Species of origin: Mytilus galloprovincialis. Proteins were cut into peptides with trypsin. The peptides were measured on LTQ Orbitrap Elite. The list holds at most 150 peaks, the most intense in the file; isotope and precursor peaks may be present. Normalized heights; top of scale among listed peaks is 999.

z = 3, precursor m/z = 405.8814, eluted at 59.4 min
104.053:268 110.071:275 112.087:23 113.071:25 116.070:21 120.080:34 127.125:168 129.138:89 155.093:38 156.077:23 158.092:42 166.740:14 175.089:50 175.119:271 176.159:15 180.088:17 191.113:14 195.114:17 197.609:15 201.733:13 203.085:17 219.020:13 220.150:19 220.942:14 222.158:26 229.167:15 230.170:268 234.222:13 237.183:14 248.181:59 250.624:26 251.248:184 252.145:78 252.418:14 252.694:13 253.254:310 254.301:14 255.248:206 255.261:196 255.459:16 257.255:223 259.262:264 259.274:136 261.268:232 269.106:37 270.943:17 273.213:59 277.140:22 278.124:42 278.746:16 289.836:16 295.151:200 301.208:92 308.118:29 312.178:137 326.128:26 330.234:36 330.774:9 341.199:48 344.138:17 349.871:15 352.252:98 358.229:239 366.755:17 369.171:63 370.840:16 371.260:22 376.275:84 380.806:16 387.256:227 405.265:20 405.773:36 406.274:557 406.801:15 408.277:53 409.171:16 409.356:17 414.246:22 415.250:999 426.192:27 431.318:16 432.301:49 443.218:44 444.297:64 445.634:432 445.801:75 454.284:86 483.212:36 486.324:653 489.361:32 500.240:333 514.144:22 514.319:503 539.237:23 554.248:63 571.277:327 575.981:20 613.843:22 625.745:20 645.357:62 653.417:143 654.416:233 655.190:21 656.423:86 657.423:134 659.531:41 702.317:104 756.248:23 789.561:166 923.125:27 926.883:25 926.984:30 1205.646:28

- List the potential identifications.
  [TMT6plex]-AGGVMAGMHR
Reliability: firm
Also possible: -

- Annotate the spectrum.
  175.119 y1 | 312.178 y2 | 443.218 y3 | 500.240 y4 | 250.624 y4^2 | 571.277 y5 | 702.317 y6 | 301.208 b1 | 358.229 b2 | 415.250 b3 | 514.319 b4 | 645.357 b5 | 158.092 y1-NH3 | 295.151 y2-NH3 | 426.192 y3-NH3 | 483.212 y4-NH3 | 554.248 y5-NH3 | 273.213 a1 | 330.234 a2 | 387.256 a3 | 486.324 a4 | 175.089 int. MA-CO | 203.085 int. MA | 269.106 int. MH | 326.128 int. GMH | 104.053 imm M | 110.071 imm H | 112.087 imm R-NH3 | 230.170 intact tag | 127.125 tag reporter | 129.138 tag reporter

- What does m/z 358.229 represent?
  The ion observed at m/z 358.229 is b2. It represents the first 2 residues (AG), charge 1+.